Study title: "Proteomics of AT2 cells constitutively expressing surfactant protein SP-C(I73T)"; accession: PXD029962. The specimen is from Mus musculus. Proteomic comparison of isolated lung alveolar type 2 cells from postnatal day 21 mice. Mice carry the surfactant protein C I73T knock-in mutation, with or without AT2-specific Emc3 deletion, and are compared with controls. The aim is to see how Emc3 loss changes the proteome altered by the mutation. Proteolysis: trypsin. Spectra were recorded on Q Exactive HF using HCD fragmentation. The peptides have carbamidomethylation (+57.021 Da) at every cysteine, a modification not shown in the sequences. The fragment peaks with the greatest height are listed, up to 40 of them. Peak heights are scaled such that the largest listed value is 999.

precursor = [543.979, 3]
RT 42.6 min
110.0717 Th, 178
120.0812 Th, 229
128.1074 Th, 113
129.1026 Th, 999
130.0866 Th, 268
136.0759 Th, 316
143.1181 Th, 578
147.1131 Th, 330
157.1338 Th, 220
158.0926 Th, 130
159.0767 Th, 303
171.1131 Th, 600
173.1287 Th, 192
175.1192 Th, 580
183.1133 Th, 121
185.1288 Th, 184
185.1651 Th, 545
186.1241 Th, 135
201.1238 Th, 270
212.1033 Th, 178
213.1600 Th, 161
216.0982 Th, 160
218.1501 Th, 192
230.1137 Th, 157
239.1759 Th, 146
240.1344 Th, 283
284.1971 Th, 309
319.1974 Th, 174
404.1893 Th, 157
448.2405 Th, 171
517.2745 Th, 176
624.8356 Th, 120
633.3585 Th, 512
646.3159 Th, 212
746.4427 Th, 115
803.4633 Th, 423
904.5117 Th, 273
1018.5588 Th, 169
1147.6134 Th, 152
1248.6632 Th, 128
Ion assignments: 147.1131 = y1; 218.1501 = y2; 319.1974 = y3; 448.2405 = y4; 633.3585 = y6; 746.4427 = y7; 803.4633 = y8; 904.5117 = y9; 1018.5588 = y10; 171.1131 = b2; 284.1971 = b3; 129.1026 = y1-H2O; 130.0866 = y1-NH3; 201.1238 = y2-NH3; 143.1181 = a2; 157.1338 = internal-AI-CO; 159.0767 = internal-TG; 185.1288 = internal-AI; 185.1651 = internal-IV-CO; 186.1241 = internal-GK; 212.1033 = internal-TGA-H2O; 213.1600 = internal-IV; 216.0982 = internal-NT; 230.1137 = internal-TGA
Putative peptide: VAIVTGANTGIGKETAK 99%
Modifications: none; Calculated mass: 1628.9097 Da; Bond coverage: 11 of 16; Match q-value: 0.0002; Protein: Retinol dehydrogenase 11 (Rdh11, Q9QYF1); Species: Mus musculus; Precursor neutral mass: 1628.915 Da; Residues the ladder does not order: V1-A2, V4-A7, G12-K13